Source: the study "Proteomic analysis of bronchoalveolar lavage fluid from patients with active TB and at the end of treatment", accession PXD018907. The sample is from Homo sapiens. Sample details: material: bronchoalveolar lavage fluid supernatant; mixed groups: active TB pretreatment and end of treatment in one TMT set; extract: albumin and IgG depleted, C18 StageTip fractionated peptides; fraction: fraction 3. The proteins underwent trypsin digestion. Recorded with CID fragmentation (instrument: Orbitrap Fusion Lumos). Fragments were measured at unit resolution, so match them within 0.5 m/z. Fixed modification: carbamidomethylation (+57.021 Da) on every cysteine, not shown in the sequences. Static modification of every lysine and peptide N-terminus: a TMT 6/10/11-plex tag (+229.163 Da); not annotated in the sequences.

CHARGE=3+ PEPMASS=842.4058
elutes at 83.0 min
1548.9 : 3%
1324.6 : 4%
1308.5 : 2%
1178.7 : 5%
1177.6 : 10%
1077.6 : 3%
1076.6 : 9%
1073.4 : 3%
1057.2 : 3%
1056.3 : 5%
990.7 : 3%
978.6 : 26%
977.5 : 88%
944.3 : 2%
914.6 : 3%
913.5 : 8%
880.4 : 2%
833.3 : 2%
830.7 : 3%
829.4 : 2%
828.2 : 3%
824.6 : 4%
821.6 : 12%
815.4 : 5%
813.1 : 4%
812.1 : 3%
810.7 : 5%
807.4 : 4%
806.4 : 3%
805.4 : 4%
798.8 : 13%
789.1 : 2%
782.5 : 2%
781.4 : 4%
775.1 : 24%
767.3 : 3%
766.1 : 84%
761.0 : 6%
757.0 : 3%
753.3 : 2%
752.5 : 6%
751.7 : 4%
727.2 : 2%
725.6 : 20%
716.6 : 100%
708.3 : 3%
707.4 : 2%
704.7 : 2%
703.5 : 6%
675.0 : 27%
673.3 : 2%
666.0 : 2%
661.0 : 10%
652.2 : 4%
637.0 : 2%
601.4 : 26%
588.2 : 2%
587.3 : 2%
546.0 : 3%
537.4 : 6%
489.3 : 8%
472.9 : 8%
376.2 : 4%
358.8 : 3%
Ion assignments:
m/z 716.6: b10-H2O²⁺ or b4
m/z 977.5: y8
m/z 766.1: b11-H2O²⁺
m/z 675.0: b9²⁺
m/z 601.4: b8²⁺
m/z 978.6: y8 isotope
m/z 775.1: b11²⁺
m/z 725.6: b10²⁺
m/z 1177.6: y10
m/z 1076.6: y9
m/z 472.9: b6²⁺
m/z 489.3: y8²⁺
m/z 537.4: b7²⁺
m/z 1178.7: y10 isotope
m/z 781.4: y6
m/z 1324.6: y11
m/z 652.2: y5
m/z 1077.6: y9 isotope
m/z 358.8: b4²⁺
m/z 1548.9: b11
m/z 880.4: y7
Best hit: DSFHLDEQFTVPVEM[+15.9949]MQAR
Match confidence: tentative, 55%
Not ruled out: DSFHLDEQFTVPVEMM[+15.9949]QAR (tentative, 45%)
Organism: Homo sapiens